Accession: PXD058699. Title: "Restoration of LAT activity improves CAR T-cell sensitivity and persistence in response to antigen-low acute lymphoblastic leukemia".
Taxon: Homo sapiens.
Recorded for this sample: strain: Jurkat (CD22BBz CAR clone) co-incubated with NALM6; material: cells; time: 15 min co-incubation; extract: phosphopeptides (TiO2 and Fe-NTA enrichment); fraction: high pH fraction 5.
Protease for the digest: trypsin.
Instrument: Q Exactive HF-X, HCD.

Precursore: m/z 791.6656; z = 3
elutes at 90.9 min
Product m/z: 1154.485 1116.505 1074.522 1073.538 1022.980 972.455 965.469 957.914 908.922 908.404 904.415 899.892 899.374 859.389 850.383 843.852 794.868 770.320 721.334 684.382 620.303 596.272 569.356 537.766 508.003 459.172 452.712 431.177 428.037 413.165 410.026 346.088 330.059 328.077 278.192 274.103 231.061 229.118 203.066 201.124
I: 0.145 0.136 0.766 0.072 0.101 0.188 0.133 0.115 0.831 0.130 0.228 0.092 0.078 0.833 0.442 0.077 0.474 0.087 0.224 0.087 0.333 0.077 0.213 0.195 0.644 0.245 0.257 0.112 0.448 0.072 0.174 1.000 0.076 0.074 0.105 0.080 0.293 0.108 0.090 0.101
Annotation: 278.192 -> y2+ +PR(+6); 569.356 -> y4+ +ER(+6); 684.382 -> y5+ +D; 770.320 -> y12++; 843.852 -> y13++ +F; 957.914 -> y15++ +VE; 231.061 -> b2+ +DD; 346.088 -> b3+ +D; 459.172 -> b4+ +L; 620.303 -> y10-H3PO4++; 721.334 -> y12-H3PO4++; 794.868 -> y13-H3PO4++; 859.389 -> y14-H3PO4++; 899.374 -> y14-H2O++; 908.922 -> y15-H3PO4++; 965.469 -> y16-H3PO4++; 1022.980 -> y17-H3PO4++; 328.077 -> b3-H2O+; 203.066 -> a2+; 431.177 -> a4+; 201.124 -> int. DL-CO; 229.118 -> int. DL
Possible identities:
  DDDLVEFSDLES(ph)EDDER(+6)PR(+6) - highly likely
Modifications: phosphorylation on S12, a heavy SILAC label on R17 and a heavy SILAC label on R19 | Molecular formula: C81[13C]12H142N25O45P | Share of listed intensity explained: 57% | From protein: Chromodomain-helicase-DNA-binding protein 8 (CHD8, Q9HCK8) | Species: Homo sapiens | Measured neutral mass: 2371.975 Da